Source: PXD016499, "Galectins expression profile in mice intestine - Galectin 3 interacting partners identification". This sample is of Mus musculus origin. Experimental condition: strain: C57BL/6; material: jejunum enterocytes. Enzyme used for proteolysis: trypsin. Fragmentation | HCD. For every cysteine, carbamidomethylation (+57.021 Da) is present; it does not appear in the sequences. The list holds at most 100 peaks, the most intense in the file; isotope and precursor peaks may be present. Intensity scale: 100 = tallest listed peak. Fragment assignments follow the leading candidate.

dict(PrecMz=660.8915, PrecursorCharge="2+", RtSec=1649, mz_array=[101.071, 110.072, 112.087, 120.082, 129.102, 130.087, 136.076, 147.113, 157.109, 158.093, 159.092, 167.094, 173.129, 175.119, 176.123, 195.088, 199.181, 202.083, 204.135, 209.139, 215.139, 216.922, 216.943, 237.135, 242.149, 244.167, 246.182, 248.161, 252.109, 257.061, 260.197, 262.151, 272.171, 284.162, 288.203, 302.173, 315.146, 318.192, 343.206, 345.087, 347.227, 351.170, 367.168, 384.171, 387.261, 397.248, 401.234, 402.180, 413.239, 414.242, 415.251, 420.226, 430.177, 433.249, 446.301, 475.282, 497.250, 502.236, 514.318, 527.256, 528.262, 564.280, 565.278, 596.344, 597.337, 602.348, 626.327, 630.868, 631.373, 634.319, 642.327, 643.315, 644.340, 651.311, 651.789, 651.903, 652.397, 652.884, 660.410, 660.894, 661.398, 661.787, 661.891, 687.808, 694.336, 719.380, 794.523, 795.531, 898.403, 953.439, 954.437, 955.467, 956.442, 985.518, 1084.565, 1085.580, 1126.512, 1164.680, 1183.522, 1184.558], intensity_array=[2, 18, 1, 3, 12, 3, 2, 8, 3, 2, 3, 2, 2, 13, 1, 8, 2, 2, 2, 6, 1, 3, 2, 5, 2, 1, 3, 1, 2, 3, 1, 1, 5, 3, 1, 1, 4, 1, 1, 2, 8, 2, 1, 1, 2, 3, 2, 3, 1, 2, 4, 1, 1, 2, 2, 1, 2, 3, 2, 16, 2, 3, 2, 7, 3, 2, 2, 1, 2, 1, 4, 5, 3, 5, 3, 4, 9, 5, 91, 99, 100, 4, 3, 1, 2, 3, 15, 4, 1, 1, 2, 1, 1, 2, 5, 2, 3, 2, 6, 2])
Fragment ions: p^2 13C (661.398) | p^2 (660.894) | b5 (527.256) | y7 (794.523) | y1 (175.119) | b2-NH3 (237.135) | y2 (272.171) | y7 13C (795.531) | y1-H2O (157.109) | b5 13C (528.262) | y1-NH3 (158.093) | y11 (1164.680) | y1 13C (176.123) | R-NH3 immonium (112.087)
Match: RPGTDPALLKPR
Confidence: 90%
Chemical formula: C58H101N19O16; Calculated monoisotopic mass: 1319.7674 Da; Precursor mass error: +0.8 ppm; Intensity explained: 44%; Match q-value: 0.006; Species: Mus musculus; Order not shown by the fragments: P2-D5, P6-K10